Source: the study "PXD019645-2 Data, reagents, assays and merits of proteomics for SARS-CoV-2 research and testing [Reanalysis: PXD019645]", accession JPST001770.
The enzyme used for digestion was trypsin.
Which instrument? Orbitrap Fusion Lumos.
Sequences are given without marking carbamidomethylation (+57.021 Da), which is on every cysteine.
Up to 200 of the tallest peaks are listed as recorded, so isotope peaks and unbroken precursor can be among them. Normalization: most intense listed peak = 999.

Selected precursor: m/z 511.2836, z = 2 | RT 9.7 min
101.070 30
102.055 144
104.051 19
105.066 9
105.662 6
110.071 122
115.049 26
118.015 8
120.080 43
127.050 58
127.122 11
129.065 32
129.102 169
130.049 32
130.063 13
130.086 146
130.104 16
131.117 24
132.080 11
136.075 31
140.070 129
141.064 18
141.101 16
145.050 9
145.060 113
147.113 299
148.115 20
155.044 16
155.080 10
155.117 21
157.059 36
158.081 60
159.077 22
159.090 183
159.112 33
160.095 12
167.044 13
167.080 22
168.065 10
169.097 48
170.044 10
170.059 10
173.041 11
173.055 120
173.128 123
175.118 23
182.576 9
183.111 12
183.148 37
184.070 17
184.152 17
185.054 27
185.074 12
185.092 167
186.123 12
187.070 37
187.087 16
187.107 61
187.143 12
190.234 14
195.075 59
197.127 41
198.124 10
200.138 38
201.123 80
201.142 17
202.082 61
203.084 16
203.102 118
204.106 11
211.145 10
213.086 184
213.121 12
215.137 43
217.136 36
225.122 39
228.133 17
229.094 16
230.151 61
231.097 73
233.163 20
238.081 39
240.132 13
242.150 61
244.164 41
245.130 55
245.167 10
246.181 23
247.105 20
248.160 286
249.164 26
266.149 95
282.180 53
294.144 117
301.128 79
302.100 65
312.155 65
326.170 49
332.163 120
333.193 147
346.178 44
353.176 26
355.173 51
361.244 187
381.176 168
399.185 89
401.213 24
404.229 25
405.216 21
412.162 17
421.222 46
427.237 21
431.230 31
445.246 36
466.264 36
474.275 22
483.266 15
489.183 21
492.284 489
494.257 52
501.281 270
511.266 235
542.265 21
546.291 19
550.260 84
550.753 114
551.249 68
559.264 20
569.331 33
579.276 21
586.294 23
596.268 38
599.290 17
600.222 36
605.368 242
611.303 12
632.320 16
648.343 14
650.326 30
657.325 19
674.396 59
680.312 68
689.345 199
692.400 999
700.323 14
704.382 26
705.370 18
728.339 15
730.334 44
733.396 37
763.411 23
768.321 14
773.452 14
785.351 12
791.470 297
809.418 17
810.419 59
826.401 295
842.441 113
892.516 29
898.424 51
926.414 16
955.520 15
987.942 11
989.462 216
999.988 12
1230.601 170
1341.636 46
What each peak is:
147.113  y1
248.160  y2
361.244  y3
492.284  y4
605.368  y5
692.400  y6
791.470  y7
892.516  y8
231.097  b2
129.102  y1-H2O
130.086  y1-NH3
230.151  y2-H2O
474.275  y4-H2O
674.396  y6-H2O
773.452  y7-H2O
213.086  b2-H2O
312.155  b3-H2O
399.185  b4-H2O
102.055  a1
203.102  a2
332.163  internal-SIM
346.178  internal-MLT
431.230  internal-VSIM
445.246  internal-SIML
104.051  M immonium
148.115  y1 M+1
204.106  a2 M+1
249.164  y2 M+1
Matches:
#1 ETVSIMLTK (high, 99%)
Bond coverage: 8 of 8 | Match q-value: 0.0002
Likely interfering peptide: DGELQYHGMPAWK (3+), giving b2 173.055, b3 302.100, y2 333.193, y3 404.229, y4 501.281, y5 632.320, y6 689.345, y7 826.401, y8 989.462, y10 1230.601